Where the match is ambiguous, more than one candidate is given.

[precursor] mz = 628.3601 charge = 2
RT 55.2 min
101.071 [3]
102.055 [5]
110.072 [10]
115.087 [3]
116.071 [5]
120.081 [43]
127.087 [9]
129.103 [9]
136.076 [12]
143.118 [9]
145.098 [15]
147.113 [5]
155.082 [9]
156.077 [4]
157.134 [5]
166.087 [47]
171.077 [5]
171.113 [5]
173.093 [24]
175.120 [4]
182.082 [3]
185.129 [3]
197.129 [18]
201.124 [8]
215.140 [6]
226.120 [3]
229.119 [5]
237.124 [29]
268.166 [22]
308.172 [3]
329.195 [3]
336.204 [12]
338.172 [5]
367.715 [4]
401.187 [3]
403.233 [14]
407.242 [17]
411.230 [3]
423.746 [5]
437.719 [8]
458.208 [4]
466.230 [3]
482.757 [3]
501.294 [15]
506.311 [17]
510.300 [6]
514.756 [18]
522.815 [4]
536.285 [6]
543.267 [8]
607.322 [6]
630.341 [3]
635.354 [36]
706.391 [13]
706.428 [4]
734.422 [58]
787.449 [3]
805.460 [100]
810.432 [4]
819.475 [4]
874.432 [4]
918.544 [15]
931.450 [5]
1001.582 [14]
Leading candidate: VVHAVEVALTAF (confident)
Mass error: +6.7 ppm | Matched intensity: 74% | Order taken from the database: V1-H3
Assignments:
101.071 [3] "?"
102.055 [5] "imm(E)"
110.072 [10] "imm(H)"
115.087 [3] "?"
116.071 [5] "?"
120.081 [43] "imm(F)"
127.087 [9] "?"
129.103 [9] "?"
136.076 [12] "?"
143.118 [9] "int AV-CO"
145.098 [15] "int TA-CO"
147.113 [5] "?"
155.082 [9] "int TA-H2O"
156.077 [4] "?"
157.134 [5] "int AL-CO"
166.087 [47] "y(1)+"
171.077 [5] "?"
171.113 [5] "int AV"
173.093 [24] "int TA"
175.120 [4] "?"
182.082 [3] "?"
185.129 [3] "int AL"
197.129 [18] "int LT-H2O"
201.124 [8] "int VE-CO"
215.140 [6] "int LT"
226.120 [3] "?"
229.119 [5] "int VE"
237.124 [29] "y(2)+"
268.166 [22] "?"
308.172 [3] "int VHA"
329.195 [3] "?"
336.204 [12] "b(3)+"
338.172 [5] "y(3)+"
367.715 [4] "b(7)++"
401.187 [3] "?"
403.233 [14] "b(8)++"
407.242 [17] "b(4)+"
411.230 [3] "?"
423.746 [5] "?"
437.719 [8] "?"
458.208 [4] "?"
466.230 [3] "?"
482.757 [3] "?"
501.294 [15] "b(10)-H2O++"
506.311 [17] "b(5)+"
510.300 [6] "b(10)++"
514.756 [18] "?"
522.815 [4] "?"
536.285 [6] "?"
543.267 [8] "?"
607.322 [6] "?"
630.341 [3] "?"
635.354 [36] "b(6)+"
706.391 [13] "?"
706.428 [4] "a(7)+"
734.422 [58] "b(7)+"
787.449 [3] "b(8)-H2O+"
805.460 [100] "b(8)+"
810.432 [4] "?"
819.475 [4] "?"
874.432 [4] "?"
918.544 [15] "b(9)+"
931.450 [5] "?"
1001.582 [14] "b(10)-H2O+"

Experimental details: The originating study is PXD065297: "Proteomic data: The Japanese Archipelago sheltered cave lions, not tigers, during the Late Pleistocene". Conditions of this sample: organism: Panthera tigris; material: bone; setting: modern museum specimen; extract: ammonium bicarbonate extraction, trypsin digestion. The proteins underwent trypsin digestion. The mass spectrometer used was Orbitrap Exploris 480, with HCD as the fragmentation method.